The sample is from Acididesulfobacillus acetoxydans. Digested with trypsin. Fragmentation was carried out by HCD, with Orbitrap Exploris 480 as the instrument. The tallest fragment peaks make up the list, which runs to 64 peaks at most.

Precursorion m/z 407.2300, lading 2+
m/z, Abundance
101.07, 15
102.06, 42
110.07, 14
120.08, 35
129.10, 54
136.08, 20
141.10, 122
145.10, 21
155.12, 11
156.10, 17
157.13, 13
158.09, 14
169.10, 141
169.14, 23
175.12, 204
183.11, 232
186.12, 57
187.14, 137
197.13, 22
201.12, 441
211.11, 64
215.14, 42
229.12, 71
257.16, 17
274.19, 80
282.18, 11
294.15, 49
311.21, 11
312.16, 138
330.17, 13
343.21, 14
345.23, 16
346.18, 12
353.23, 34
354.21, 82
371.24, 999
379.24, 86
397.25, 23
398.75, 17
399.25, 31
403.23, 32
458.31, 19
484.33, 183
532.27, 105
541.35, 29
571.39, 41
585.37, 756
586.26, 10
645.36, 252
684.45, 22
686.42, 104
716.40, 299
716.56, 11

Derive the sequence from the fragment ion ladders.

Since the precursor at m/z 407.2300 has charge 2+, its neutral mass is 812.445 Da.

y series from the C-terminal end, starting value H2O + H+ (19.018):
y1 175.12: +156.10 = R
y2 274.19: +99.07 = V
y3 403.23: +129.04 = E
y4 532.27: +129.04 = E
y5 645.36: +113.09 = L/I
y6 716.40: +71.04 = A
Mass difference, last y ion to MH+: 97.05 = P

b fragments, read from the N-terminus, starting with one proton (1.007):
b2 169.10: +168.09 = a gap (could be A + P, in either order)
b3 282.18: +113.08 = L/I

Calculated mass 812.439 Da; matched peptide PAIEEVR. These steps cannot tell L from I.

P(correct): 99%
Interpreted peaks: imm E 102.06, a2 141.10, y1-NH3 158.09, b2 169.10, y1 175.12, y2-NH3 257.16, y2 274.19, b3 282.18, y3 403.23, y4 532.27, y5 645.36, y6 716.40